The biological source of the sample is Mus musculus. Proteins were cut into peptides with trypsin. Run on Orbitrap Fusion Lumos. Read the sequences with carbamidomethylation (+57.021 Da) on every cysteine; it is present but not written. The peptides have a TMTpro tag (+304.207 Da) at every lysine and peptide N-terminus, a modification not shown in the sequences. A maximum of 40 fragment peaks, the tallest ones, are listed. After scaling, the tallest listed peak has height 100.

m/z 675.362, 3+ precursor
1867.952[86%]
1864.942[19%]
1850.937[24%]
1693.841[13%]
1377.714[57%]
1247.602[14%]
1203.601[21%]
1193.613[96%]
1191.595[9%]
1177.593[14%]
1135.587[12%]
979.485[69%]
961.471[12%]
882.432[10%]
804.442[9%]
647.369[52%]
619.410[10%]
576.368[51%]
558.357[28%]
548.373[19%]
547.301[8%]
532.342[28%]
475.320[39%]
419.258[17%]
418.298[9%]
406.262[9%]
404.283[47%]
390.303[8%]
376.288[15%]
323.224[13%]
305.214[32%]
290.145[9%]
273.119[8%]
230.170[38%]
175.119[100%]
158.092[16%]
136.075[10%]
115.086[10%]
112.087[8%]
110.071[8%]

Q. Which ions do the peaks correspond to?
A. y1 +R 175.119 | y2 +N[+0.9840] 290.145 | y7 882.432 | y8 +P 979.485 | y9 +R 1135.587 | y11 +IE 1377.714 | b1 +N 419.258 | b2 +L 532.342 | b3 +D 647.369 | y1-NH3 158.092 | y2-NH3 273.119 | y8-H2O 961.471 | y10-NH3 1247.602 | imm. R-NH3 112.087 | imm. Y 136.075 | intact tag 305.214

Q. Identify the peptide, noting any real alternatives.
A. NLDIERPTYTNLN[+0.9840]R
Probability: 0.99

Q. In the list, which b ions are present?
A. b1, b2 and b3.